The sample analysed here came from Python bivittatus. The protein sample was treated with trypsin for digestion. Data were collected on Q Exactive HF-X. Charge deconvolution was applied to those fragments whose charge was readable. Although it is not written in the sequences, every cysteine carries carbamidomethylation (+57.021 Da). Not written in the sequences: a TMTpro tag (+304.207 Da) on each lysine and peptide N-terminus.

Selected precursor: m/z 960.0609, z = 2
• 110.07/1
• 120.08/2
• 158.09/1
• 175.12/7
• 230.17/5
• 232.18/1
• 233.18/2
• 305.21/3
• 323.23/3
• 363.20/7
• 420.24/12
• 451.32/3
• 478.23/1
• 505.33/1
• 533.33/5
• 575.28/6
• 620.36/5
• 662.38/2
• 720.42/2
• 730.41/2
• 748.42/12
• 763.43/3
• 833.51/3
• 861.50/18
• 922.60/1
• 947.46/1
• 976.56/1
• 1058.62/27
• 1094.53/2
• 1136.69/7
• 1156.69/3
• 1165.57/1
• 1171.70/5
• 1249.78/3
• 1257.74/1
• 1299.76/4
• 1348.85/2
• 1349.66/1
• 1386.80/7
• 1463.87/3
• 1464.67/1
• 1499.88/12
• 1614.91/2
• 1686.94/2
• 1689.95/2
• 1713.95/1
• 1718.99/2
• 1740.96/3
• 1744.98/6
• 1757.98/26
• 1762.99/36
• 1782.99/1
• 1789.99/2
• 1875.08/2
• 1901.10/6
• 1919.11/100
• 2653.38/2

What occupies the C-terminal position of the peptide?
Arginine (R)

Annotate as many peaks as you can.
y1-NH3: 158.09
y1: 175.12
intact tag: 305.21
b1: 420.24
a2: 505.33
b2: 533.33
b3: 620.36
y6: 662.38
a4: 720.42
b4-H2O: 730.41
b4: 748.42
y7: 763.43
a5: 833.51
b5: 861.50
y10: 1058.62
b8: 1156.69
y11: 1171.70
b9: 1257.74
y12: 1299.76
y13: 1386.80
y14: 1499.88
parent: 1919.11

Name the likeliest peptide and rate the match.
1) DLSQLPVVTSSTIVR - 0.99

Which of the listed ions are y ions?
y1, y6, y7, y10, y11, y12, y13 and y14.

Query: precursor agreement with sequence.
That is an error of +0.7 ppm, since the calculated m/z is 960.0603.

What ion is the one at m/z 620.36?
That's b3 at m/z 620.36, in other words the first 3 residues (DLS), charge 1+.

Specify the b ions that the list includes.
b1, b2, b3, b4, b5, b8 and b9.